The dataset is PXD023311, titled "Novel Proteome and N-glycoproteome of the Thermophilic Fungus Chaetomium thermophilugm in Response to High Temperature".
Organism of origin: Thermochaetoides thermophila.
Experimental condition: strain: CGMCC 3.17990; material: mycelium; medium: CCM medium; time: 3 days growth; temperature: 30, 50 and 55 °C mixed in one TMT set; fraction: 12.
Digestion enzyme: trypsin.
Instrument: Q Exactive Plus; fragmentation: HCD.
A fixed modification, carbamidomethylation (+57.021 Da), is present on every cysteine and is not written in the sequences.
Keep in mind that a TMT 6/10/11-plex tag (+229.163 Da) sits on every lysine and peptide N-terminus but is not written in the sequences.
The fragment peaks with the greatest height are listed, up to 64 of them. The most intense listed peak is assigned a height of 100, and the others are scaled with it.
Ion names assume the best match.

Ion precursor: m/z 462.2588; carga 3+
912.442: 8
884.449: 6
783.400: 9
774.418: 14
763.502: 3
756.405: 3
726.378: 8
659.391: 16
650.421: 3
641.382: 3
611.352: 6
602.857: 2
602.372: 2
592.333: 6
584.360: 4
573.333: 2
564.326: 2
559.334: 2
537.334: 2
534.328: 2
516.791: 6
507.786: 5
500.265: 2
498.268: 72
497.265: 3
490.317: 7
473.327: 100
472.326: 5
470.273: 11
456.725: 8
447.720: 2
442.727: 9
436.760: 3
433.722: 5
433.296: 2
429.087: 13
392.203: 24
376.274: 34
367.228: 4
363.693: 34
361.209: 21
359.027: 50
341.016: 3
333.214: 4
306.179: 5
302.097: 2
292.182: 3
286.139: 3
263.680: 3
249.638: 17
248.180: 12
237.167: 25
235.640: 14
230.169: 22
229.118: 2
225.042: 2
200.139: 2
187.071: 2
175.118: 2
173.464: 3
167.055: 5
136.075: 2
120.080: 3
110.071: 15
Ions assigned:
- 376.274: y1 +K
- 473.327: y2 +P
- 237.167: y2(2+)
- 602.372: y3 +E
- 659.391: y4 +G
- 774.418: y5 +D
- 361.209: b1 +M
- 498.268: b2 +H
- 249.638: b2(2+)
- 611.352: b3 +L
- 306.179: b3(2+)
- 726.378: b4 +D
- 363.693: b4(2+)
- 783.400: b5 +G
- 392.203: b5(2+)
- 912.442: b6 +E
- 456.725: b6(2+)
- 584.360: y3-18
- 641.382: y4-18
- 756.405: y5-18
- 447.720: b6-18(2+)
- 333.214: a1
- 470.273: a2
- 884.449: a6
- 187.071: internal GE
- 229.118: internal LD
- 286.139: internal LDG
- 302.097: internal DGE
- 110.071: H immonium
- 230.169: cleaved tag
What it could be:
  MHLDGEPK [99%]
PTMs: only the fixed ones
Error: -2.9 ppm
Intensity explained: 72%
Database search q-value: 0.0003
From protein: NADPH--cytochrome P450 reductase (cprA, G0S5R5)
Protein positions: 375-382
Taxon: Chaetomium thermophilum
Neutral mass: 1383.755 Da
Order not shown by the fragments: none